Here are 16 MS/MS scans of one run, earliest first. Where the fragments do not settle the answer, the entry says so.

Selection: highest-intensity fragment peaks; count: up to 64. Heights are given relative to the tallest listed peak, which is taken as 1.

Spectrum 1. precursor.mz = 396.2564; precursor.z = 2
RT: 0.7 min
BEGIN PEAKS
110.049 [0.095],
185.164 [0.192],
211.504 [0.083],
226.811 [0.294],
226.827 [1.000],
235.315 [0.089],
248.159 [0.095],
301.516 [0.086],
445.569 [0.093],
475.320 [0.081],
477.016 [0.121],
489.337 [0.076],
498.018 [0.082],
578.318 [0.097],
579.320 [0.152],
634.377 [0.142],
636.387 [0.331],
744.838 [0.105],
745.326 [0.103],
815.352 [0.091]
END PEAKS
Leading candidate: unassigned
Measured neutral mass: 790.498 Da

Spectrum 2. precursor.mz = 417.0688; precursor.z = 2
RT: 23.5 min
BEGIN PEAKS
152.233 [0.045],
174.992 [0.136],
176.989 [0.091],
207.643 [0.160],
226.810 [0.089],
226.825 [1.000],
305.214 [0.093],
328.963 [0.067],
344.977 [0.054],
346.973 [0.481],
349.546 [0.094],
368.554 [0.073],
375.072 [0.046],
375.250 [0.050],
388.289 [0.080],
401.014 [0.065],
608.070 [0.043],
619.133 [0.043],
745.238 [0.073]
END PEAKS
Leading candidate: unidentified
Measured neutral mass: 832.123 Da

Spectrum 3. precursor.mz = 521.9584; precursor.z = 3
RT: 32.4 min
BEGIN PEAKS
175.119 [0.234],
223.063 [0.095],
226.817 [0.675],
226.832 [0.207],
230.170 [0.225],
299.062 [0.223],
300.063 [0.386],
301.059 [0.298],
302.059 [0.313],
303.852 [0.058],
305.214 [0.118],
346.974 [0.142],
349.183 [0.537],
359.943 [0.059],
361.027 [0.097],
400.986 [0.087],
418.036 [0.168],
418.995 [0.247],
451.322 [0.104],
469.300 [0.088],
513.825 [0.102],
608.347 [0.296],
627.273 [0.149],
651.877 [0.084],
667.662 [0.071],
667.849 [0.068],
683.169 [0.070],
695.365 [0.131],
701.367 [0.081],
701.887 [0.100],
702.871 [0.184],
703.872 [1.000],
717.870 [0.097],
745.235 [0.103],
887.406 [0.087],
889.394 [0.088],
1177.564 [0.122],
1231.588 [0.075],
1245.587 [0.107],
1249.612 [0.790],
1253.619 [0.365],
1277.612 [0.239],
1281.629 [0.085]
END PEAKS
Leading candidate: (+304.21)-AK(+304.21)EYDSSR
Assignment confidence: very weak, 30%
Measured neutral mass: 1562.853 Da
Annotation: 349.183 [y(3)]; 608.347 [b(5)²⁺]; 175.119 [y(1)]; 627.273 [y(5)]; 305.214 [intact tag]; 469.300 [b(3)²⁺]

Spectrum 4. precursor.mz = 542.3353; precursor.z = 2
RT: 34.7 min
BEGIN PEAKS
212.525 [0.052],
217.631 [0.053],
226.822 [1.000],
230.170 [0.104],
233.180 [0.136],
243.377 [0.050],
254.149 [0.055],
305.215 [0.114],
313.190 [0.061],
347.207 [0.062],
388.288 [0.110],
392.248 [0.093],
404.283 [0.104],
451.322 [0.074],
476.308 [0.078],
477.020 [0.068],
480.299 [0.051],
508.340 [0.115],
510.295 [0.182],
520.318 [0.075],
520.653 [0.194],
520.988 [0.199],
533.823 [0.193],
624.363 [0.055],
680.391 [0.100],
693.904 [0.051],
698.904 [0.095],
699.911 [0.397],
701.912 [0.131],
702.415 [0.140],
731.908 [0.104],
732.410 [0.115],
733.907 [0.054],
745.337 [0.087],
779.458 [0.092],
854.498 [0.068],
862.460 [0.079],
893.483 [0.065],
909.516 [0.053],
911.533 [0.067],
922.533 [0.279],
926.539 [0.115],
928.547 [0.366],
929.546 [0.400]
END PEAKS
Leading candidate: unidentified
Measured neutral mass: 1082.656 Da

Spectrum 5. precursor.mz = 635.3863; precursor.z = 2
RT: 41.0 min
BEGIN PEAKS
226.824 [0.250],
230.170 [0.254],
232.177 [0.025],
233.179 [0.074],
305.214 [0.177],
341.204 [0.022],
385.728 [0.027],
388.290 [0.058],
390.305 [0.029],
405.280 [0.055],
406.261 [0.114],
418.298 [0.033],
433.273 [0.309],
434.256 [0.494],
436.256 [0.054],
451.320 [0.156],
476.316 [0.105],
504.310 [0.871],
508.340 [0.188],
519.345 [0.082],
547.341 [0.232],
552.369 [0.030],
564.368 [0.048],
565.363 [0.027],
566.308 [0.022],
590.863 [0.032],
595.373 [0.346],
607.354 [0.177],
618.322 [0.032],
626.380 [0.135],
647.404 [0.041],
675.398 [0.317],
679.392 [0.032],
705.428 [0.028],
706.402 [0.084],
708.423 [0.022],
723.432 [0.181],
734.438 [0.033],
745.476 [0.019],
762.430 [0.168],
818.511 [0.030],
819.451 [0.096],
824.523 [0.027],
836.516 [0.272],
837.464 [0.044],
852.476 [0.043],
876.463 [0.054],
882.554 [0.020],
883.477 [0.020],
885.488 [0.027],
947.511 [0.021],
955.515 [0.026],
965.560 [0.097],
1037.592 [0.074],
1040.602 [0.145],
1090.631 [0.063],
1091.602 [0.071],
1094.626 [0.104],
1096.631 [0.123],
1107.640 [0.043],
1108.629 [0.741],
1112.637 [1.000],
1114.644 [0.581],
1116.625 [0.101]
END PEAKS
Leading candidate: (+304.21)-LTADGGK(+304.21)
Assignment confidence: weak, 45%
Measured neutral mass: 1268.758 Da
Annotation: 508.340 [y(2)]; 305.214 [intact tag]; 762.430 [b(5)]; 451.320 [y(1)]; 626.380 [precursor-H2O²⁺]; 819.451 [b(6)]; 519.345 [b(2)]; 852.476 [y(6)]; 734.438 [a(5)]; 418.298 [b(1)]; 390.305 [a(1)]; 565.363 [y(3)]

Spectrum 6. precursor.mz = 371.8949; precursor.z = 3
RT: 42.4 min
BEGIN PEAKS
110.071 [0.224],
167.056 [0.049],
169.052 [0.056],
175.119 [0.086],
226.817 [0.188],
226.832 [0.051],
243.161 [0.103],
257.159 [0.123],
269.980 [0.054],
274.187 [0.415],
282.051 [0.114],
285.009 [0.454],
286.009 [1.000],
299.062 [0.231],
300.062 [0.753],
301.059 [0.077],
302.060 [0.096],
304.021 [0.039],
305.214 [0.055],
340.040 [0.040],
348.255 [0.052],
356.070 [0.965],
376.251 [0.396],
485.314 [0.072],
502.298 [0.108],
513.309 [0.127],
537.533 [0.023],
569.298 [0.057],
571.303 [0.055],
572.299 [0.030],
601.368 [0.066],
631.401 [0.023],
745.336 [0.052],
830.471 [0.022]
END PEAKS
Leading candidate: (+304.21)-AHVLDVR
Assignment confidence: moderate, 70%
Measured neutral mass: 1112.663 Da
Annotation: 274.187 [y(2)]; 376.251 [b(1)]; 110.071 [Imm-H]; 513.309 [b(2)]; 257.159 [b(2)²⁺]; 502.298 [y(4)]; 175.119 [y(1)]; 485.314 [a(2)]; 601.368 [y(5)]; 305.214 [intact tag]; 348.255 [a(1)]

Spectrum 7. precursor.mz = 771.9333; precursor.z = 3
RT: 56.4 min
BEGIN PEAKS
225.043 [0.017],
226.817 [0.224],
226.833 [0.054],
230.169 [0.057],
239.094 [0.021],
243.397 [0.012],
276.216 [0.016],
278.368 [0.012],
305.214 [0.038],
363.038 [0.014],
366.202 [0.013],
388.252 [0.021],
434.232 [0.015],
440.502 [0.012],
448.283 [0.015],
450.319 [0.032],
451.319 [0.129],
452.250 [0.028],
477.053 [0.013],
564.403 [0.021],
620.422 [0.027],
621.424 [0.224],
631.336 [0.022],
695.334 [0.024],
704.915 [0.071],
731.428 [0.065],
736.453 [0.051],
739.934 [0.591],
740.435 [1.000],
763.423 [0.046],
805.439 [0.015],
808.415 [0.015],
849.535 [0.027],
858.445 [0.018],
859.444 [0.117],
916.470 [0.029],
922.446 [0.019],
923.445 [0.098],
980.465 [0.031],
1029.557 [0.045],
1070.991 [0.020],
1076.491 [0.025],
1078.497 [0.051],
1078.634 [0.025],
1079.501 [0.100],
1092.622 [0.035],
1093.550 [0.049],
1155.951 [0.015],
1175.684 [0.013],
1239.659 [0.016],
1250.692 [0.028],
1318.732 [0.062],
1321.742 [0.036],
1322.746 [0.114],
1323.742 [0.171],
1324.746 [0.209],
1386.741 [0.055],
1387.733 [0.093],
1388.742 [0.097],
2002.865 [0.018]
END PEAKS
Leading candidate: unknown
Measured neutral mass: 2312.778 Da
Some peaks fit a peptide that may have been co-isolated: (+304.21)-M(+15.99)NELDGIK(+304.21) [z=2] - 451.319 [y(1)]; 564.403 [y(2)]; 621.424 [y(3)]; 695.334 [b(3)]; 736.453 [y(4)]; 808.415 [b(4)]; 849.535 [y(5)]; 923.445 [b(5)]; 980.465 [b(6)]; 1092.622 [y(7)]; 1093.550 [b(7)]

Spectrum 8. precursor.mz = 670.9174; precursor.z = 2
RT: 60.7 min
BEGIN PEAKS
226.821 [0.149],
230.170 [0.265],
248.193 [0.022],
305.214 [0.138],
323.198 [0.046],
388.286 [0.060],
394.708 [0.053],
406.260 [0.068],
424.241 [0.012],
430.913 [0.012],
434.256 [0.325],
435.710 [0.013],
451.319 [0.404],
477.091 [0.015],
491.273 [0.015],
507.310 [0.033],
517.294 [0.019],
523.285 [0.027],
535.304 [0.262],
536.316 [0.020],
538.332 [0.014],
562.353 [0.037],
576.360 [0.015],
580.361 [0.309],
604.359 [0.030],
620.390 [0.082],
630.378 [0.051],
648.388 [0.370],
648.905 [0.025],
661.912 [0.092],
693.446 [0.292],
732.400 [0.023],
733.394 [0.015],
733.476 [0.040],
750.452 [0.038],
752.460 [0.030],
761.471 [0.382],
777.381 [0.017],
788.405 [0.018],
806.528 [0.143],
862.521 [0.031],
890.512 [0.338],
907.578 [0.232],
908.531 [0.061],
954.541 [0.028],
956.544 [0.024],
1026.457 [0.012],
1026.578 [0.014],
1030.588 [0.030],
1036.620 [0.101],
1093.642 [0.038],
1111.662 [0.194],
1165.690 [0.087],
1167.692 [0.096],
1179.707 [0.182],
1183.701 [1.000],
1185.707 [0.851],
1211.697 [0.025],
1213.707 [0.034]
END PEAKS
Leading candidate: no peptide assigned
Measured neutral mass: 1339.820 Da

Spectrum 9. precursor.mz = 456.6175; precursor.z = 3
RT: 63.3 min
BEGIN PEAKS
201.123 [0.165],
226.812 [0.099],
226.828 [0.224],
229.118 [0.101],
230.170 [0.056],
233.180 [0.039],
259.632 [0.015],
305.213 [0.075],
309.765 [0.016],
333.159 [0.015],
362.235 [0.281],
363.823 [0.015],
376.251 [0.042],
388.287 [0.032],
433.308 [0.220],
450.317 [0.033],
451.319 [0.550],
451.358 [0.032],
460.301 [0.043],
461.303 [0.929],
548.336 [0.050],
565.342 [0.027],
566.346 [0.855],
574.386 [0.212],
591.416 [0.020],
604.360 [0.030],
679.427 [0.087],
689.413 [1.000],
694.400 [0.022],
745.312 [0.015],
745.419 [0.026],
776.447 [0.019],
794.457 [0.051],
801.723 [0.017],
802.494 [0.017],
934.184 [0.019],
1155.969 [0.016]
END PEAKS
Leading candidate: (+304.21)-GVIDIDK(+304.21)
Assignment confidence: strong, 90%
Protein: Fructose-1,6-bisphosphatase (glpX, Q6MLT6); Location: 133-139; Taxon: Bdellovibrio bacteriovorus; Measured neutral mass: 1366.831 Da
Annotation: 689.413 [b(4)]; 461.303 [b(2)]; 566.346 [y(2)]; 451.319 [y(1)]; 362.235 [b(1)]; 433.308 [a(2)]; 574.386 [b(3)]; 201.123 [int. ID-CO]; 229.118 [int. ID]; 679.427 [y(3)]; 305.213 [intact tag]; 794.457 [y(4)]; 548.336 [y(2)-H2O]; 776.447 [y(4)-H2O]; 802.494 [b(5)]

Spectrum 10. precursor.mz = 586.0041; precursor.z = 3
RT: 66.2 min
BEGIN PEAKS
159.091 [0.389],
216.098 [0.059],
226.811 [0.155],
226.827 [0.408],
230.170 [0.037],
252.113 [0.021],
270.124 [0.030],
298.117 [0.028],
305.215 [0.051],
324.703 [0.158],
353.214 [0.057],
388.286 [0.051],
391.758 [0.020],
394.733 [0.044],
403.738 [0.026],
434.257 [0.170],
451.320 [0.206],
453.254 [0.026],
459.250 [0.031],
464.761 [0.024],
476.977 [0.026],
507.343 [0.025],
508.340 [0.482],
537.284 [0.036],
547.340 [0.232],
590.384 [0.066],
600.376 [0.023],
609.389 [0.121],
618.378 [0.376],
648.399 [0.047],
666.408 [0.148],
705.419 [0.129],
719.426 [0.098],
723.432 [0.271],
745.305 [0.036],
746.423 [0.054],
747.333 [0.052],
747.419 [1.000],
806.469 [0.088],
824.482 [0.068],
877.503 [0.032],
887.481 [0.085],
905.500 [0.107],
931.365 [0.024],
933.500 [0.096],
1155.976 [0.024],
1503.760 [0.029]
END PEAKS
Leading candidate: (+304.21)-ELAQWTGGTGK(+304.21)
Assignment confidence: strong, 90%
Protein: GTPase HflX (hflX, A0A1Z3N5G3); Location: 68-78; Taxon: Bdellovibrio bacteriovorus; Measured neutral mass: 1754.990 Da
Annotation: 508.340 [y(2)]; 159.091 [Imm-W]; 618.378 [b(3)]; 723.432 [y(5)]; 547.340 [b(2)]; 451.320 [y(1)]; 434.257 [b(1)]; 324.703 [y(4)-H2O²⁺]; 666.408 [y(4)]; 705.419 [y(5)-H2O]; 609.389 [y(3)]; 806.469 [y(6)-H2O]; 824.482 [y(6)]; 590.384 [a(3)]; 216.098 [int. TGG]; 353.214 [y(5)-H2O²⁺]; 305.215 [intact tag]; 648.399 [y(4)-H2O]; 403.738 [y(6)-H2O²⁺]

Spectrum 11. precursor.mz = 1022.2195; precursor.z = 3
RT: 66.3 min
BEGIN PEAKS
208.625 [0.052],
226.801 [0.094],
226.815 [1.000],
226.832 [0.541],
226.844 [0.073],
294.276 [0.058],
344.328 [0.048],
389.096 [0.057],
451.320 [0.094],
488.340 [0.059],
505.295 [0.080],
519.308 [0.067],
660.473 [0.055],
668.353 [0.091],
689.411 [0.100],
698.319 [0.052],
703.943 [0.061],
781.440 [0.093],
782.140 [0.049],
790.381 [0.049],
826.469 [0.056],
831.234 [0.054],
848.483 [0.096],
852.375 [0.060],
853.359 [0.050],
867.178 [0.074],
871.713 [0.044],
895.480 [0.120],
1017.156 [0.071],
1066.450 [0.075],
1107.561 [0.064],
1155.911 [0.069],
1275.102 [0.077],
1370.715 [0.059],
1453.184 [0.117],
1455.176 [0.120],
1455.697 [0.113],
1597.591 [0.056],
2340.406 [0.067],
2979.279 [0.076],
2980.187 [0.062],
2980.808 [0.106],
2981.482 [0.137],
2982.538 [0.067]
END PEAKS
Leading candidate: (+304.21)-AEYINPDYVPEPEK(+304.21)M(+15.99)NVK(+304.21)
Assignment confidence: strong, 90%
Protein: Citrate synthase (cit, Q6MK98); Location: 2-19; Taxon: Bdellovibrio bacteriovorus; Measured neutral mass: 3063.637 Da
Annotation: 895.480 [b(5)]; 848.483 [y(9)²⁺]; 451.320 [y(1)]; 781.440 [b(4)]; 668.353 [b(3)]; 505.295 [b(2)]; 1107.561 [b(7)]

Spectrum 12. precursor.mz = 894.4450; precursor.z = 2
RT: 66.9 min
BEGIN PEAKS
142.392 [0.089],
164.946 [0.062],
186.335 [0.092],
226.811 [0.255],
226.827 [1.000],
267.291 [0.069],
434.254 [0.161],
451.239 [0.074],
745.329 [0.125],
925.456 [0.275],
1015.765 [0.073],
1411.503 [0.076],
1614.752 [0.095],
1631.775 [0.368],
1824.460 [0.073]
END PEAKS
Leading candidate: no peptide assigned
Measured neutral mass: 1786.875 Da

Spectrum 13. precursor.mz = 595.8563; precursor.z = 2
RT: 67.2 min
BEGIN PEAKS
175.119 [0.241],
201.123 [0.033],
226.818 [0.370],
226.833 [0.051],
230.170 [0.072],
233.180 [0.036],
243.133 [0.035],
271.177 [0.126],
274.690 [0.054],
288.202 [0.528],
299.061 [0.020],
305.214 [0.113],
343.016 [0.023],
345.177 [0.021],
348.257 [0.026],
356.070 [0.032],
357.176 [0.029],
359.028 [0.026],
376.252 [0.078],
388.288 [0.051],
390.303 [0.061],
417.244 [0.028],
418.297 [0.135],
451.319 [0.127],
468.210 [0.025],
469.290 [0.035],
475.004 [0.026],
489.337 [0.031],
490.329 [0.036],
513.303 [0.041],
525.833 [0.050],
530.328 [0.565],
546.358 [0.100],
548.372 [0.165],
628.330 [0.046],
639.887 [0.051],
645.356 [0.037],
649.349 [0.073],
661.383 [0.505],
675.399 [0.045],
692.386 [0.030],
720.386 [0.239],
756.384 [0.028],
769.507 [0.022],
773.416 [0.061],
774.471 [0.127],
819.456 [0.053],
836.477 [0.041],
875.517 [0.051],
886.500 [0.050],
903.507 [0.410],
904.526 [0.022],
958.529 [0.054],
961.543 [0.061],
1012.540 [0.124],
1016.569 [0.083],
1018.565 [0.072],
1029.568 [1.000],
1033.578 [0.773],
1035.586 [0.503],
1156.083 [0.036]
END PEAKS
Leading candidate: (+304.21)-LQDLELR
Assignment confidence: strong, 90%
Protein: Exodeoxyribonuclease 7 large subunit (xseA, Q6MR97); Location: 335-341; Taxon: Bdellovibrio bacteriovorus; Measured neutral mass: 1189.698 Da
Annotation: 530.328 [y(4)]; 288.202 [y(2)]; 661.383 [b(3)]; 903.507 [b(5)]; 175.119 [y(1)]; 418.297 [b(1)]; 774.471 [b(4)]; 271.177 [y(2)-NH3]; 305.214 [intact tag]; 546.358 [b(2)]; 773.416 [y(6)]; 390.303 [a(1)]; 875.517 [a(5)]; 628.330 [y(5)-NH3]; 513.303 [y(4)-NH3]; 645.356 [y(5)]; 357.176 [int. QDL]; 417.244 [y(3)]; 756.384 [y(6)-NH3]

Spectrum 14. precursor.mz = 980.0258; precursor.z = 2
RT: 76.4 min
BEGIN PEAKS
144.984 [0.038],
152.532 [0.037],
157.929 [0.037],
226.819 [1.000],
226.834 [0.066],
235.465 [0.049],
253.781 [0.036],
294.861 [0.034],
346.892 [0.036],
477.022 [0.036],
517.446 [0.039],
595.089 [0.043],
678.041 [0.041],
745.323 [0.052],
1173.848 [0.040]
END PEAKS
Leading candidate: no peptide assigned
Measured neutral mass: 1958.037 Da

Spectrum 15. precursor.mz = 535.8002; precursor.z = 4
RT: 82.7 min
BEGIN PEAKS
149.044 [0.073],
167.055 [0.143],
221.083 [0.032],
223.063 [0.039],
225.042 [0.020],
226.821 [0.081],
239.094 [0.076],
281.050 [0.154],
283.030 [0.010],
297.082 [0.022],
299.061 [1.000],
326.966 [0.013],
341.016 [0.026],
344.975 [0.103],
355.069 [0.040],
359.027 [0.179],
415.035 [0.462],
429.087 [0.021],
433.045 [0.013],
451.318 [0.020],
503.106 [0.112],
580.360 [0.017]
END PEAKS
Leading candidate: (+304.21)-SLGNSIDPVEMIEK(+304.21)
Assignment confidence: weak, 60%
Measured neutral mass: 2139.172 Da
Annotation: 451.318 [y(1)]; 580.360 [y(2)]

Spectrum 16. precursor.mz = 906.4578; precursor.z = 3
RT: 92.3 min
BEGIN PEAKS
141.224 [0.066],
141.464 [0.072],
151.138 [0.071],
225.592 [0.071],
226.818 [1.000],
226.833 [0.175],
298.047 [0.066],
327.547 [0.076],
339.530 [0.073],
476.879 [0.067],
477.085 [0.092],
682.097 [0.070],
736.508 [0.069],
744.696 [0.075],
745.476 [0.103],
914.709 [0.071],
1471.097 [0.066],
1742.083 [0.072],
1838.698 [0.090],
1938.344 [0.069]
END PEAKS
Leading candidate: not identified
Measured neutral mass: 2716.352 Da

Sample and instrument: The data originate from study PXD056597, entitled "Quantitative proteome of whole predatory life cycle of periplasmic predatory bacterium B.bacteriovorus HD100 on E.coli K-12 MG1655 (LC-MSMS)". The sample derives from Bdellovibrio bacteriovorus HD100. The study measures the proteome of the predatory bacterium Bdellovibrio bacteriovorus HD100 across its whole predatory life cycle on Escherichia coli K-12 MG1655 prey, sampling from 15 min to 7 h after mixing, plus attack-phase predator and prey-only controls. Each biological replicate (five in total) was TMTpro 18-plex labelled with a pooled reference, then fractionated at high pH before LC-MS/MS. Sample details: strain: HD100 and K-12 MG1655; material: cell pellet; genotype: wild type; medium: Ca/HEPES buffer. Protein cleavage by trypsin. The instrument in this experiment was Orbitrap Fusion Lumos.